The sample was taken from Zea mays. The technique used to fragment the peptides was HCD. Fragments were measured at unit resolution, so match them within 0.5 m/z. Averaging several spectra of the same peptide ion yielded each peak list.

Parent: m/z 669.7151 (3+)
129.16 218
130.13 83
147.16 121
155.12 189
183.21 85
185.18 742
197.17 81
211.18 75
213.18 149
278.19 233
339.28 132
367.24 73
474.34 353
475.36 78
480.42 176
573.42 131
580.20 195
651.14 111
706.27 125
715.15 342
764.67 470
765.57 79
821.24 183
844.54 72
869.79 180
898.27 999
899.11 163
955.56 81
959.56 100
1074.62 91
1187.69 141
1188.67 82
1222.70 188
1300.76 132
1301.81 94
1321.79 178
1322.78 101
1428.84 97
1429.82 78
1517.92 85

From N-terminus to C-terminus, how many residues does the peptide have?
The peptide is 18 residues long.

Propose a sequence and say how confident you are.
1) VIGPLVQLLDDRDVPVMK, secure, 99%

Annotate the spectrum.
{"y1 +K": 147.16, "y2 +M": 278.19, "y4 +PV": 474.34, "y5 +V": 573.42, "y7 +RD": 844.54, "y8 +D": 959.56, "y9 +D": 1074.62, "y10 +L": 1187.69, "y11 +L": 1300.76, "y11^2+": 651.14, "y12 +Q": 1428.84, "y12^2+": 715.15, "y13^2+ +V": 764.67, "y14^2+ +L": 821.24, "y15^2+ +P": 869.79, "y15^3+": 580.20, "y16^2+ +G": 898.27, "b2 +VI": 213.18, "b4 +GP": 367.24, "b5 +L": 480.42, "y1-H2O": 129.16, "a2": 185.18, "a4": 339.28, "y4 M+1": 475.36, "y10 M+1": 1188.67, "y11 M+1": 1301.81, "y12 M+1": 1429.82}

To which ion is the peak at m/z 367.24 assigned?
m/z 367.24, ion b4, the first 4 residues (VIGP), charge 1+.